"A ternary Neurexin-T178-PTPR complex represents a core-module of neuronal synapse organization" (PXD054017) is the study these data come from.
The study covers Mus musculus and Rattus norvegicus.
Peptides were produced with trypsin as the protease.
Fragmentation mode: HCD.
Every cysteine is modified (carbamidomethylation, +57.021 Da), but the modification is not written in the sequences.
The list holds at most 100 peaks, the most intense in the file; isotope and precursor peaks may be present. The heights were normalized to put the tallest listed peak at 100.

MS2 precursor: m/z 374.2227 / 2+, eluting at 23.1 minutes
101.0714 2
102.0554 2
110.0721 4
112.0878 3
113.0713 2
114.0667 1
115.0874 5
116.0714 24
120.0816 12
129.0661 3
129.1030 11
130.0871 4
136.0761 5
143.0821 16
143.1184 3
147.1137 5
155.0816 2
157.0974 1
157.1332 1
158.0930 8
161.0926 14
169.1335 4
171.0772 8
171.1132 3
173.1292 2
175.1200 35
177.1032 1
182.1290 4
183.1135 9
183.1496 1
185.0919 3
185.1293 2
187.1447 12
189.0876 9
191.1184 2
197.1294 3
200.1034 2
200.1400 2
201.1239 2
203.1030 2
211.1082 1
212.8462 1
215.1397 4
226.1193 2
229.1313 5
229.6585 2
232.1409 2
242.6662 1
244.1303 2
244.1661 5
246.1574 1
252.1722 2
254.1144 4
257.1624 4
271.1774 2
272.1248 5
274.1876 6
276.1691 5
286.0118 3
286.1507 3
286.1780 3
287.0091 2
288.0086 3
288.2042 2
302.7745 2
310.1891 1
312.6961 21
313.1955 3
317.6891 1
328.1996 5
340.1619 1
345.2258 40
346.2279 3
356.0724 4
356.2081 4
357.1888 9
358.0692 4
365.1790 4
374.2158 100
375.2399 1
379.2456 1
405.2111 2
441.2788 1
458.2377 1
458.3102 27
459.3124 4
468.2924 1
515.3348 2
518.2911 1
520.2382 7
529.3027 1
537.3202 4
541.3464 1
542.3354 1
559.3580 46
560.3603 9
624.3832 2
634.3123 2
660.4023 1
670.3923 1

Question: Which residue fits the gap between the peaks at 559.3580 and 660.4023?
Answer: The gap amounts to 101.0443; the matching residue is threonine (T) at residue mass 101.0477.

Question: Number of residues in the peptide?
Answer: Residue count: 7.

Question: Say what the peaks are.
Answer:
112.09 → immonium R-NH3
143.12 → internal-AV-CO
157.13 → internal-IA-CO
158.09 → y1-NH3
161.09 → a2
171.08 → b2-H2O
171.11 → internal-AV
175.12 → y1
185.09 → internal-TT-H2O
185.13 → internal-IA
187.14 → internal-TI-CO
189.09 → b2
197.13 → internal-TI-H2O
203.10 → internal-TT
215.14 → internal-TI
229.66 → y4^2
257.16 → y2-NH3
271.18 → y5-H2O^2
272.12 → b3-H2O
274.19 → y2
286.18 → internal-TIA
328.20 → y3-NH3
345.23 → y3
346.23 → y3 iso1
441.28 → y4-NH3
458.31 → y4
459.31 → y4 iso1
541.35 → y5-H2O
542.34 → y5-NH3
559.36 → y5
560.36 → y5 iso1
660.40 → y6

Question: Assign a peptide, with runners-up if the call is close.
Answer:
- STTIAVR (near certain, 99%)

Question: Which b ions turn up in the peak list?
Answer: b2.

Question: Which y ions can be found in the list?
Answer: y1, y2, y3, y4, y5 and y6.